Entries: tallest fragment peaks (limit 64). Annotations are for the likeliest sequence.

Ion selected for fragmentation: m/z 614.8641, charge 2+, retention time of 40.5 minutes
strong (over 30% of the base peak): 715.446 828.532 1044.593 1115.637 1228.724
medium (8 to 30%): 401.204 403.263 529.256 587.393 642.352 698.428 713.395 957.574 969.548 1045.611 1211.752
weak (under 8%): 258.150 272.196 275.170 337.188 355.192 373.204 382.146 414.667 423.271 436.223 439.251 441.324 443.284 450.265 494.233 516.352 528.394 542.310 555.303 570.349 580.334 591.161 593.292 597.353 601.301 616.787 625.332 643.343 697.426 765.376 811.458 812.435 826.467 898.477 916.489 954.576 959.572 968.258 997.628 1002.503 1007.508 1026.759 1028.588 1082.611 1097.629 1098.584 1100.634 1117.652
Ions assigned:
1044.593	y(9)
1228.724	p
715.446	y(6)
1115.637	y(10)
828.532	y(7)
957.574	y(8)
403.263	y(3)
587.393	y(5)
401.204	b(4)
698.428	y(6)-NH3
642.352	b(6)
713.395	b(7)
275.170	y(2)
516.352	y(4)
826.467	b(8)
1097.629	y(10)-H2O
1082.611	b(10)
954.576	b(9)
258.150	y(2)-NH3
Peptide matches:
1. LASELQALKQK, probability 99%
PTMs: none
Molecular formula: C54H97N15O17
Theoretical neutral mass: 1227.7187 Da
Matched intensity: 68%
Bonds covered: 10 of 10
Organism: Homo sapiens
Stretches of unproven order: none

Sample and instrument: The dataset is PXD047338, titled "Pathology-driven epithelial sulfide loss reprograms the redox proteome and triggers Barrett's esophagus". Sample from Homo sapiens. Digestion: trypsin. Data were collected on timsTOF Pro 2.